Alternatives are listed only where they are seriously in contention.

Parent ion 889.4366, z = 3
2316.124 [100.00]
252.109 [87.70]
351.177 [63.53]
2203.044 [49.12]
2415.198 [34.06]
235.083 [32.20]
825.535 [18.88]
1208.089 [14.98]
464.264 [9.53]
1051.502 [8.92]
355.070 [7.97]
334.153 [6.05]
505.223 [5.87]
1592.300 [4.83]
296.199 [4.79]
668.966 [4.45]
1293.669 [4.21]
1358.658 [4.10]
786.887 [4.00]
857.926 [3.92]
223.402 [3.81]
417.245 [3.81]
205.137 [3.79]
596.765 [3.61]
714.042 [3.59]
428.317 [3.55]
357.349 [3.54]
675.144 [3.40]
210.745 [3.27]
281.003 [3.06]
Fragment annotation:
- 2316.124: y19
- 252.109: b2
- 351.177: b3
- 2203.044: y18
- 2415.198: y20
- 235.083: b2-NH3
- 464.264: b4
- 1051.502: y17 2+
- 334.153: b3-NH3
- 417.245: y3
Hits:
  NHVITSYIEHDAVLEPC[Carbamidomethyl]RDLER	about even
Precursor neutral mass: 2665.288 Da

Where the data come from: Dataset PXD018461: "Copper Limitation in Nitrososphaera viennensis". Sampled organism(s): Nitrososphaera viennensis EN76. Experimental condition: strain: EN76; material: cells; treatment: copper limitation (TETA chelator); time: 13 days; extract: TRIzol protein extract. The sample was digested using trypsin. Acquisition instrument: Q Exactive Plus. Processing: isotope clusters collapsed and converted to charge 1; other peaks left as measured.